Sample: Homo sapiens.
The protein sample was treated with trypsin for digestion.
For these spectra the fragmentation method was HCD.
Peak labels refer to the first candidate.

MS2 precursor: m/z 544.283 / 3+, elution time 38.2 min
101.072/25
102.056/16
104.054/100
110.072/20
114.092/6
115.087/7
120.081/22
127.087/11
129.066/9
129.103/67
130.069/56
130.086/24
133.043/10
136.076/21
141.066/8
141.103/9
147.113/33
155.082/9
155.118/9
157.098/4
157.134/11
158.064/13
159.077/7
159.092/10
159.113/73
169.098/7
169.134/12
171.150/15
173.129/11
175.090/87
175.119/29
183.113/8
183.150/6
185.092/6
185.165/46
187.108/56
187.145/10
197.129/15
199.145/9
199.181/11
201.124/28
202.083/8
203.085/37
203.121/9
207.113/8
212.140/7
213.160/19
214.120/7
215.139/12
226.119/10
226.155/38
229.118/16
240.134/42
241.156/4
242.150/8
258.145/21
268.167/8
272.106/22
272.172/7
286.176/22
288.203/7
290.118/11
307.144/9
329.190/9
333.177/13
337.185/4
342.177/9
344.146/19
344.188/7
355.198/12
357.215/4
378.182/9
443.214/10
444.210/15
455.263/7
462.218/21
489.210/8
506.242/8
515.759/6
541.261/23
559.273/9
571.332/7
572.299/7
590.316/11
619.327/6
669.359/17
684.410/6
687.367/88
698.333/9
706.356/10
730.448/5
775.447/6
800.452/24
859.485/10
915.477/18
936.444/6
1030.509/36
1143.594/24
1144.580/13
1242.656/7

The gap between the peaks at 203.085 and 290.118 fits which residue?
Subtraction gives 87.033, which matches the residue mass of serine (S) (87.032).

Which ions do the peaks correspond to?
y1 +K 147.113, y3 +GE 333.177, y4 +E 462.218, y5 +K 590.316, y6 +P 687.367, y6(2+) 344.188, y7 +L 800.452, y8 +D 915.477, y9 +D 1030.509, y9(2+) 515.759, y10 +I 1143.594, y10(2+) 572.299, y11 +V 1242.656, b2 +MA 203.085, b3 +S 290.118, y1-H2O 129.103, y1-NH3 130.086, y2-H2O 258.145, y2-NH3(2+) 130.069, y4-H2O 444.210, y6-H2O 669.359, b3-H2O 272.106, a2 175.090, int. SVV-H2O 268.167, int. SVV 286.176, int. PKE-H2O 337.185, int. IDD 344.146, int. PKE 355.198, int. ASVV 357.215, int. VIDD 443.214, int. PKEGE 541.261, imm E 102.056, imm M 104.054

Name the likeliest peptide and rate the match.
MASVVIDDLPKEGEK
Confidence: 99%

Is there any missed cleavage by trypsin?
Cleavage did not occur after K11; the total is 1.

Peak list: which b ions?
b2 and b3.

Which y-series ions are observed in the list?
y1, y3, y4, y5, y6, y7, y8, y9, y10 and y11.

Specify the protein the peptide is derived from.
DNA excision repair protein ERCC-6-like (ERCC6L, Q2NKX8), residues 772 to 786.